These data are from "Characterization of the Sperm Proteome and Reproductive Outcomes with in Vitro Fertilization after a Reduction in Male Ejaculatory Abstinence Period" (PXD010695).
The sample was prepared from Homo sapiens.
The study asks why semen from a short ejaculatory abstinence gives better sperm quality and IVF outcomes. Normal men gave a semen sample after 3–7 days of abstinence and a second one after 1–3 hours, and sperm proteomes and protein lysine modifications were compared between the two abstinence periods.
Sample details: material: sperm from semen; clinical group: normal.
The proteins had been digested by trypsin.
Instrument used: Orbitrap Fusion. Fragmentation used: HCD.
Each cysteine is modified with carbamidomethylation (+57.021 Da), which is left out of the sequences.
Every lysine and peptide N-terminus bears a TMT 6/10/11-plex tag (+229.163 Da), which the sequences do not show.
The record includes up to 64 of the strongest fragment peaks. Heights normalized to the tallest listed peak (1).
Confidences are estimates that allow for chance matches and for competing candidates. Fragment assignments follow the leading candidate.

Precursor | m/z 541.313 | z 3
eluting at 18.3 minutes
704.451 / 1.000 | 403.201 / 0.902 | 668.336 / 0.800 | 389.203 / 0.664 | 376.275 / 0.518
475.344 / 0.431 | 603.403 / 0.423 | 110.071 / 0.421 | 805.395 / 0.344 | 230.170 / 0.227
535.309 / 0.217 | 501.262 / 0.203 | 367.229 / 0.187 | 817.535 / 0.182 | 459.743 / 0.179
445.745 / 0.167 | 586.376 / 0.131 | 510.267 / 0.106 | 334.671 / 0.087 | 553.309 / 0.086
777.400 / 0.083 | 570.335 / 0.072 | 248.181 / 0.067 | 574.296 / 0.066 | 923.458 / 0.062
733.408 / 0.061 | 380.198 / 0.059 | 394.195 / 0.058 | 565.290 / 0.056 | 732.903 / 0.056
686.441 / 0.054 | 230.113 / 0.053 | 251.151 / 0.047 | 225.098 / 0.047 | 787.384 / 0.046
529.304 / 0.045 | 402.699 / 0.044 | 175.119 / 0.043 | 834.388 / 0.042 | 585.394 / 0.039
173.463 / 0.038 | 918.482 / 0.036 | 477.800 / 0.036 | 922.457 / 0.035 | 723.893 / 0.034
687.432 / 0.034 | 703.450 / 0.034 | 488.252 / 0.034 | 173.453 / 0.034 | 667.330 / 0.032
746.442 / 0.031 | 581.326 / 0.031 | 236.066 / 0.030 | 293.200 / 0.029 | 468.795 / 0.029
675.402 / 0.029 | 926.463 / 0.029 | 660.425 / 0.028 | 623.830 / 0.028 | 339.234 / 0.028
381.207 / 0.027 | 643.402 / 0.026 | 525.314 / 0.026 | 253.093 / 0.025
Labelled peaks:
376.275  y1 +K
475.344  y2 +V
603.403  y3 +Q
704.451  y4 +T
817.535  y5 +L
477.800  y6 2+ +H
535.309  y7 2+ +D
367.229  b1 +H
553.309  b2 +W
668.336  b3 +D
334.671  b3 2+
805.395  b4 +H
403.201  b4 2+
918.482  b5 +L
459.743  b5 2+
510.267  b6 2+ +T
574.296  b7 2+ +Q
623.830  b8 2+ +V
585.394  y3-H2O
586.376  y3-NH3
686.441  y4-H2O
468.795  y6-H2O 2+
787.384  b4-H2O
394.195  b4-H2O 2+
501.262  b6-H2O 2+
565.290  b7-H2O 2+
339.234  a1
525.314  a2
777.400  a4
225.098  int DH-CO
230.113  int TQ
251.151  int HL
253.093  int DH
110.071  immonium H
230.170  tag ion
Proposed peptide: HWDHLTQVK (secure)
Modified residues: only the fixed ones
Chemical formula: C69[13C]8H118N18[15N]2O18
Matched intensity: 79%
Bond coverage: 8 of 8
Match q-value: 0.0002
Protein match: Enoyl-CoA hydratase, mitochondrial (ECHS1, P30084)
Organism: Homo sapiens
Observed mass: 1620.917 Da
Order not fixed by the main ion series: none